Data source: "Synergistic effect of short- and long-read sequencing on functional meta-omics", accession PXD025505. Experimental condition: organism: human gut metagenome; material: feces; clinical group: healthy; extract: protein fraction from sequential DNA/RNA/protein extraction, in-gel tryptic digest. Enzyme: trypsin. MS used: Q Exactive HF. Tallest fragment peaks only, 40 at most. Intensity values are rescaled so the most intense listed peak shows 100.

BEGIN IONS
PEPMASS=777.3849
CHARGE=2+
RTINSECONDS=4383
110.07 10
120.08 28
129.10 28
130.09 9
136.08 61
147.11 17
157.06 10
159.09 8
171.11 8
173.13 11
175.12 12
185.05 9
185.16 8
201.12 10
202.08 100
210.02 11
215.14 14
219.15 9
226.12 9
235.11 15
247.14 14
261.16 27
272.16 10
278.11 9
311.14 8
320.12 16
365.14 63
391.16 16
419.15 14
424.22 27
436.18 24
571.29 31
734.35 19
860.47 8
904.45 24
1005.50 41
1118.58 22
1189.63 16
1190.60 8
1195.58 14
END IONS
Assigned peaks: immonium F = 120.08 | y1-H2O = 129.10 | y1-NH3 = 130.09 | immonium Y = 136.08 | y1 = 147.11 | GL internal = 171.11 | b2-NH3 = 185.05 | b2 = 202.08 | IT internal = 215.14 | YA internal = 235.11 | y2 = 261.16 | ITG internal = 272.16 | NY internal = 278.11 | YF internal = 311.14 | b3 = 365.14 | b4-NH3 = 419.15 | y3 = 424.22 | b4 = 436.18 | y4 = 571.29 | y5 = 734.35 | y7 = 904.45 | y8 = 1005.50 | y9 = 1118.58 | y10 = 1189.63
Putative peptide: SNYAITGLYFYNK (0.99)
Molecular formula: C74H104N16O21 | Theoretical neutral mass: 1552.7562 Da | Mass error: -0.6 ppm | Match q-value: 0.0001 | Residues whose order the peaks leave open: S1-N2, G7-L8